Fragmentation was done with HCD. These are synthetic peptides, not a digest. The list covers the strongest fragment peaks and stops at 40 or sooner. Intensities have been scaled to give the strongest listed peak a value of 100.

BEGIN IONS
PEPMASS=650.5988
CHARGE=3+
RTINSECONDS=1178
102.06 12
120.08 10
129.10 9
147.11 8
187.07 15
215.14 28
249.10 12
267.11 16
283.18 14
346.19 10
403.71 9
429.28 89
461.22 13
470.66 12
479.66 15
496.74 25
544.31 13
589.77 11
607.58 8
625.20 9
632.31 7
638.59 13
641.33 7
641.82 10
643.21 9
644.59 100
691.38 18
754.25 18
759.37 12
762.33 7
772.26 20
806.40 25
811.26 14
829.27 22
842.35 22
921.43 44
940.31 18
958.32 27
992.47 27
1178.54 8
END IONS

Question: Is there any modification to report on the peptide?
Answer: Yes, carbamidomethylation on C3.

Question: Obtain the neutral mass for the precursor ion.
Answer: A neutral mass of 1948.775 Da follows from (m/z − 1.00728) × 3.

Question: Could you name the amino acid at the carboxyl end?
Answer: Lysine, symbol K.

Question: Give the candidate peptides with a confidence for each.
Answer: EHC(cam)DTEGEADDFDPGKK
Match confidence: 99%

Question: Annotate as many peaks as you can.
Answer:
102.06: a1
120.08: F immonium
129.10: y1-H2O
147.11: y1
187.07: internal EG
215.14: y4^2
249.10: b2-H2O
267.11: b2
283.18: internal PGK
346.19: y6^2
403.71: y7^2
429.28: y4
461.22: y8^2
470.66: b8-H2O^2
479.66: b8^2
496.74: y9^2
544.31: y5
589.77: y11^2
607.58: y16^3
625.20: b5-H2O
643.21: b5
644.59: precursor-H2O^3
691.38: y6
754.25: b6-H2O
762.33: y14^2
772.26: b6
806.40: y7
811.26: b7-H2O
829.27: b7
842.35: y15^2
921.43: y8
940.31: b8-H2O
958.32: b8
992.47: y9
1178.54: y11